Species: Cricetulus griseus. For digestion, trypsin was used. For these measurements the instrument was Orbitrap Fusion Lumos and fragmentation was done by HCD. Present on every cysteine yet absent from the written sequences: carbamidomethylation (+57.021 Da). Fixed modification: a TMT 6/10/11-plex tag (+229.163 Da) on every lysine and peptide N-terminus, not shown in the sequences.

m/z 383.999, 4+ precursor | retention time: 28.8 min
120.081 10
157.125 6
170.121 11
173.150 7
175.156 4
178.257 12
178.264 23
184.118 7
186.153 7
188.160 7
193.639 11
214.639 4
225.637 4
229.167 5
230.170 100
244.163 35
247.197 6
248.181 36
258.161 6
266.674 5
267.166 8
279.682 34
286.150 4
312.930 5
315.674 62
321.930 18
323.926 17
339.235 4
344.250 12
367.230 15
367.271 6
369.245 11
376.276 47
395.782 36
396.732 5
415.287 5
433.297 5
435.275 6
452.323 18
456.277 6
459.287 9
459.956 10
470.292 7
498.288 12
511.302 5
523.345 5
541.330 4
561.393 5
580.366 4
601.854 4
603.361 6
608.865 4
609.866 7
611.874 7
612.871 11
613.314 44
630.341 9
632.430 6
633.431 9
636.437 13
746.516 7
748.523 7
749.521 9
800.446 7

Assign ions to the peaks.
y1 +K 376.276
y2++ +K 367.271
y3++ +G 395.782
y4++ +L 452.323
b1++ +R 193.639
b2++ +E 258.161
b3 +D 630.341
b3++ 315.674
b5 +LG 800.446
b2-NH3 498.288
b3-NH3 613.314
tag ion 230.170

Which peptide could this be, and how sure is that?
REDLGKK
Assignment confidence: firm
Next best: nothing close